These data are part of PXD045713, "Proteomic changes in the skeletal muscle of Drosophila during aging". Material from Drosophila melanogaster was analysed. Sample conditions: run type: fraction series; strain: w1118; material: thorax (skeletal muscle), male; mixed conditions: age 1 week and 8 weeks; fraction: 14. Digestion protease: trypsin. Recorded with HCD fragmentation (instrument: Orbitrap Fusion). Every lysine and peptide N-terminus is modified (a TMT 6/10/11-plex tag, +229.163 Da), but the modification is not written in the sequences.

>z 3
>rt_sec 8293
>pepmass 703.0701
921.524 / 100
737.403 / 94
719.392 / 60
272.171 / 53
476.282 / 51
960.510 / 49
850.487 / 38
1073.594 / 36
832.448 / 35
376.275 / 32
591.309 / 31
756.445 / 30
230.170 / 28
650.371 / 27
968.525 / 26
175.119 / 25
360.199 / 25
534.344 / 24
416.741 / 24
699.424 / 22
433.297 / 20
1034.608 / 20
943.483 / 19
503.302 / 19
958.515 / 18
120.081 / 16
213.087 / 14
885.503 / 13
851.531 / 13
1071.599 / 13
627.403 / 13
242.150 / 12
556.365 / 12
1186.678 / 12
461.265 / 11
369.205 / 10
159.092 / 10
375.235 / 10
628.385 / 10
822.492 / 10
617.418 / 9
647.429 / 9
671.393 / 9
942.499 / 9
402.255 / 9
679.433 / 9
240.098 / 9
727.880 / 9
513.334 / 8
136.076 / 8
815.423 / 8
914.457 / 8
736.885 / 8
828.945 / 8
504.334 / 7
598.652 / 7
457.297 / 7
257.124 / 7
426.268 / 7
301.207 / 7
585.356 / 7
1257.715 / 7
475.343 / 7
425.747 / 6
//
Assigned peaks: y1 at 175.119, y3 at 375.235, y4 at 476.282, y5 at 591.309, y7 at 832.448, y8 at 960.510, y9 at 1073.594, y10 at 1186.678, y11 at 1257.715, b2 at 402.255, b3 at 503.302, b4 at 650.371, b5 at 737.403, b6 at 850.487, b7 at 921.524, b8 at 1034.608, y7-NH3 at 815.423, y8-H2O at 942.499, y8-NH3 at 943.483, b5-H2O at 719.392, a6 at 822.492, internal LQ at 242.150, internal QQ at 257.124, internal AILQ at 426.268, imm F at 120.081, intact tag at 230.170
Interpretation: TATFSIAILQQIDTSIR (confidence 99%)
Molecular formula: C91[13C]4H160N23[15N]O29 | Bond coverage: 13 of 16 | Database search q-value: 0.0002 | Order not shown by the fragments: T1-A2, Q11-I12, S15-I16